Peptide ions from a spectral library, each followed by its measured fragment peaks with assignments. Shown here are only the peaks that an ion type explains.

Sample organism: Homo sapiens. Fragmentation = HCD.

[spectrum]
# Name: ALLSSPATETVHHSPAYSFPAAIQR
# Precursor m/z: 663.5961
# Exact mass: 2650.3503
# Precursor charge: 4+
              MZ    Abundance (%)       annotation
--------------------------------------------------
        120.0810               16           imm(F)
        141.1022                5   internal-PA-CO
        157.1335               38               a2
        169.0971                7      internal-PA
        175.1189                4               y1
        185.1284               27               b2
        270.1447                4     internal-PAT
        298.2123                6               b3
        303.1775                3               y2
        328.1977               34             y6++
        401.7325                3             y7++
        416.2613                7               y3
        487.2986               21               y4
        558.3361               21               y5
        655.3887              100               y6
        727.3670                6           y20+++
        756.3810                3           y21+++
        785.3887                3           y22+++
        802.4570                6               y7
        823.0836                7           y23+++
        889.4924                8               y8
        916.4511               10        b18-H2O++
        925.4573                3            b18++
        925.9575                4        b18++ M+1
        989.9866                4        b19-H2O++
       1090.5458                3            y20++
       1220.6432                3              y11
Probability: 0.99

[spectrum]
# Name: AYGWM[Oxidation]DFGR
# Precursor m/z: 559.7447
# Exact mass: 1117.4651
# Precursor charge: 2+
              MZ    Abundance (%)       annotation
--------------------------------------------------
        136.0767               84           imm(Y)
        159.0928               18           imm(W)
        175.1200                5               y1
        207.1143              100               a2
        216.1145               15   internal-GW-CO
        221.0935                3      internal-YG
        232.1416                8               y2
        235.1092               20               b2
        244.1101               15      internal-GW
        292.1313                8               b3
        321.1412                2             y5++
        379.2114               34               y3
        391.1458                3 internal-GWM[Oxidation]
        405.6687                8         y6-NH3++
        414.1822                7             y6++
        450.2164                4               a4
        478.2146                2               b4
        494.2391               29               y4
        524.2238                8             y8++
        577.2771               28         y5-CH4SO
        641.2757               50               y5
        763.3564               13         y6-CH4SO
        820.3795               81         y7-CH4SO
        827.3553               11               y6
        884.3776               74               y7
        983.4383                2         y8-CH4SO
Probability: 0.99

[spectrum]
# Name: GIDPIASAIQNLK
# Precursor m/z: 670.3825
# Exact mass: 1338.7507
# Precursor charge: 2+
              MZ    Abundance (%)       annotation
--------------------------------------------------
        143.1174               30               a2
        147.1125               10               y1
        171.1123               18               b2
        183.1485               42   internal-PI-CO
        185.0911                9   internal-DP-CO
        211.1430               21      internal-PI
        213.0863               10      internal-DP
        242.1501                3      internal-IQ
        260.1968                3               y2
        282.1802               12     internal-PIA
        286.1387               12               b3
        326.1691               14     internal-IDP
        374.2376               12               y3
        383.1897               10               b4
        397.2064               12    internal-DPIA
        485.2704                6           y4-NH3
        496.2765                6               b5
        502.2983               15               y4
        518.8129                3        y10-H2O++
        527.8147               42            y10++
        567.3121                3               b6
        585.3291                3            y11++
        615.3793               14               y5
        686.4213               17               y6
        773.4477               60               y7
        844.4850              100               y8
       1054.6207               34              y10
       1169.6516                9              y11
Probability: 0.99

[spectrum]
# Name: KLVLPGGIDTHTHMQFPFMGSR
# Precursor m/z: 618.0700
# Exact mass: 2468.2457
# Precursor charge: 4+
              MZ    Abundance (%)       annotation
--------------------------------------------------
        110.0719               15           imm(H)
        120.0812               39           imm(F)
        175.1192               14               y1
        212.1037               10     internal-PGG
        319.1730               20               y3
        323.2455                9           b3-H2O
        341.2557                7               b3
        373.1905               11     internal-QFP
        440.2153               13   internal-PGGID
        450.2140               44               y4
        454.3400               24               b4
        597.2830               32               y5
        665.4395               11               b7
        694.3347              100               y6
        841.3998               15               y7
        969.4552                9               y8
       1100.5026                8               y9
Probability: 0.99